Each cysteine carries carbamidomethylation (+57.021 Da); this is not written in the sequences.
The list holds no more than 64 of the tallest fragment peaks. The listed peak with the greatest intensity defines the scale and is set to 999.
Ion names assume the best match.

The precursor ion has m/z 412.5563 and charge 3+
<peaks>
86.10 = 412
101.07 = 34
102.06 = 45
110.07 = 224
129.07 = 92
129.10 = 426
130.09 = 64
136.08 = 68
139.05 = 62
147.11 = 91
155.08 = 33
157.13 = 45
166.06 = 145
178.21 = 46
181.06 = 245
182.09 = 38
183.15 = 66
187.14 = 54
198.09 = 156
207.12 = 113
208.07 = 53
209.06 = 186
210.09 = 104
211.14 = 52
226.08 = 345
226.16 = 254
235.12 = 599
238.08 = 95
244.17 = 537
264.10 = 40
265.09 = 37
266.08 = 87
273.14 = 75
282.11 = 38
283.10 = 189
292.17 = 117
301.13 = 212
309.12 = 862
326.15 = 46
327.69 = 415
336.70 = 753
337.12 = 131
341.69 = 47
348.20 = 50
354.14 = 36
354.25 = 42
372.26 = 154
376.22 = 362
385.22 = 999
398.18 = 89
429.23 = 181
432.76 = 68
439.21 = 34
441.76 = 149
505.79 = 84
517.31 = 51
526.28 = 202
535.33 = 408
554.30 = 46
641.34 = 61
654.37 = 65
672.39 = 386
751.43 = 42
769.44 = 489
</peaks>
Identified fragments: 147.11 is y1 +K | 244.17 is y2 +P | 372.26 is y3 +K | 535.33 is y4 +Y | 672.39 is y5 +H | 336.70 is y5 2+ | 769.44 is y6 +P | 385.22 is y6 2+ | 441.76 is y7 2+ +L | 505.79 is y9 2+ +GA | 226.08 is b2 +(pyro)-EN | 283.10 is b3 +G | 354.14 is b4 +A | 129.10 is y1-H2O | 130.09 is y1-NH3 | 226.16 is y2-H2O | 354.25 is y3-H2O | 517.31 is y4-H2O | 554.30 is y10-NH3 2+ | 208.07 is b2-H2O | 209.06 is b2-NH3 | 265.09 is b3-H2O | 266.08 is b3-NH3 | 337.12 is b4-NH3 | 198.09 is a2 | 326.15 is a4 | 101.07 is internal GA-CO | 129.07 is internal GA | 183.15 is internal LP-CO | 207.12 is internal PH-CO | 211.14 is internal LP | 235.12 is internal PH | 273.14 is internal HY-CO | 292.17 is internal YK | 301.13 is internal HY | 348.20 is internal LPH | 398.18 is internal PHY | 429.23 is internal HYK | 526.28 is internal PHYK | 86.10 is imm L/I | 102.06 is imm E | 110.07 is imm H | 136.08 is imm Y
Assignment: (pyro)-ENGALPHYKPK
Confidence in the match: confident, 99%
Alternative assignments: -
Calculated monoisotopic mass: 1234.6459 Da | Error: +1.0 ppm | Bond coverage: 9 of 10 | Observed mass: 1234.647 Da

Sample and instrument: The sample derives from Borreliella burgdorferi. Experimental condition: run type: fraction series; strain: B31-5A4; extract: total proteome, high pH reversed-phase fractionation; fraction: fraction 6.